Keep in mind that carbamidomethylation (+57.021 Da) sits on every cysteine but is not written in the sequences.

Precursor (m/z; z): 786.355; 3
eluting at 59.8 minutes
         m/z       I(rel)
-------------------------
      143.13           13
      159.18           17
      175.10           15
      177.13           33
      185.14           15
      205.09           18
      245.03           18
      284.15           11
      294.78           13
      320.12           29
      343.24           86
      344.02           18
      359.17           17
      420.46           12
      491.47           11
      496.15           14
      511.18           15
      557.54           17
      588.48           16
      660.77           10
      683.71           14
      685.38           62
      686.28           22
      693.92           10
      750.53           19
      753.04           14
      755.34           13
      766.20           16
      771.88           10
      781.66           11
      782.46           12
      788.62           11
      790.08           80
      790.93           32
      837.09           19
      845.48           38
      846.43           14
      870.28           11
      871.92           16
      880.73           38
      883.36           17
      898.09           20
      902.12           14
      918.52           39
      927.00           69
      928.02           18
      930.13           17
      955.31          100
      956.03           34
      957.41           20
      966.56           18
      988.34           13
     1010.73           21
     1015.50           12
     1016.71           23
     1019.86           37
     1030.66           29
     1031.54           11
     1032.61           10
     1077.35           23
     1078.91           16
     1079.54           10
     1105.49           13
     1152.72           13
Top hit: GFDEGGSEPRWPDELPPSGGDR
Reliability: 0.99
Modified residues: none; Molecular formula: C101H145N29O37; Calculated mass: 2356.0356 Da; Matched intensity: 40%; Measured neutral mass: 2356.043 Da; Order not shown by the fragments: G1-F2, S7-E8, P9-L15, P17-D21
Ions assigned: imm W (159.18) | y1 (175.10) | a2 (177.13) | b2 (205.09) | y6(2+) (294.78) | b3 (320.12) | y7(2+) (343.24) | y7 (685.38) | y7 isotope (686.28) | y14(2+) (790.08) | b15(2+) (837.09) | y16(2+) (898.09) | y18(2+) (955.31) | b10-NH3 (1015.50) | y19(2+) (1019.86) | y20(2+) (1077.35)

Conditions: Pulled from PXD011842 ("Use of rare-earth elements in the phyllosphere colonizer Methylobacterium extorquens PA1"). Species: Methylorubrum extorquens PA1. Recorded for this sample: strain: PA1; material: bacterial cells. The sample was digested using trypsin. Spectra from Orbitrap Fusion, fragmentation method HCD. Low-resolution MS/MS; allow 0.5 m/z on fragment masses.